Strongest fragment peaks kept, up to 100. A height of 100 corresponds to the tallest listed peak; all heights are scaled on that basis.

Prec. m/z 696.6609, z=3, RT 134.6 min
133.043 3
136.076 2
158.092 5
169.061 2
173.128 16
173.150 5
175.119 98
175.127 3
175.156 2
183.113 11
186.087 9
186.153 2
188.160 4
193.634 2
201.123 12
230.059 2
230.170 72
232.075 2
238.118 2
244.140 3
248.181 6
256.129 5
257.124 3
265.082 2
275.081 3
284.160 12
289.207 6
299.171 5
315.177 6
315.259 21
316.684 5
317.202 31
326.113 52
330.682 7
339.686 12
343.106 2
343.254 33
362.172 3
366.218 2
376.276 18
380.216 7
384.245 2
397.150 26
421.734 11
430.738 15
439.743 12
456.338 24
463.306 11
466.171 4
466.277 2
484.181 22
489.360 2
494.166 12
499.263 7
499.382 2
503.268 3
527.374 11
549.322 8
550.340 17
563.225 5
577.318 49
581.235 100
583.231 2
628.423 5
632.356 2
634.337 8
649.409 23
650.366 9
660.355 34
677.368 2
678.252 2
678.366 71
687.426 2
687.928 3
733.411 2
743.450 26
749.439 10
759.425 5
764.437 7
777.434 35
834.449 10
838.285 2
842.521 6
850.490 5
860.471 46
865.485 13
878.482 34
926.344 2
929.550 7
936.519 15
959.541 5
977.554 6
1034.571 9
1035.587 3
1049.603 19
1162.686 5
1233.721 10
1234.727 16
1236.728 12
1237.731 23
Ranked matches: {"[+229.1629]-SPYTVTVGQAC[+57.0215]NPSAC[+47.9847]R": "90%"}
Chemical formula: C82[13C]4H139N24[15N]O31S2
Matched intensity: 61%
Bond coverage: 13 of 16
Taxon: Homo sapiens
Precursor neutral mass: 2086.961 Da
Order not fixed by the main ion series: P2-Y3, A10-N12
Ions assigned: [(133.043, "C(cam) immonium"), (136.076, "Y immonium"), (158.092, "y1-17"), (173.128, "internal TV-28"), (175.119, "y1"), (183.113, "internal TV-18"), (186.087, "internal GQ"), (201.123, "internal TV"), (230.170, "cleaved tag"), (232.075, "internal AC[+57.0215]"), (238.118, "internal PSA-18"), (256.129, "internal PSA"), (257.124, "internal GQA"), (275.081, "internal C[+57.0215]N"), (289.207, "a1"), (317.202, "b1"), (326.113, "y2"), (362.172, "internal PYT"), (397.150, "y3"), (466.171, "y4-18"), (484.181, "y4"), (549.322, "a3"), (563.225, "y5-18"), (577.318, "b3"), (581.235, "y5"), (660.355, "b4-18"), (678.252, "y6-17"), (678.366, "b4"), (749.439, "a5"), (759.425, "b5-18"), (777.434, "b5"), (838.285, "y7-17"), (850.490, "a6"), (860.471, "b6-18"), (878.482, "b6"), (926.344, "y8"), (959.541, "b7-18"), (977.554, "b7"), (1034.571, "b8")]

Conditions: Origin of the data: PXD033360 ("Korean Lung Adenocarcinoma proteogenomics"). Derived from Homo sapiens. Experimental condition: material: lung tissue; clinical group: never-smoker lung adenocarcinoma without EGFR or ALK alteration; extract: tryptic peptides, high-pH reversed-phase fraction, global proteome; fraction: 14. The proteins had been digested by trypsin. MS2 spectra: HCD, acquired on Q Exactive.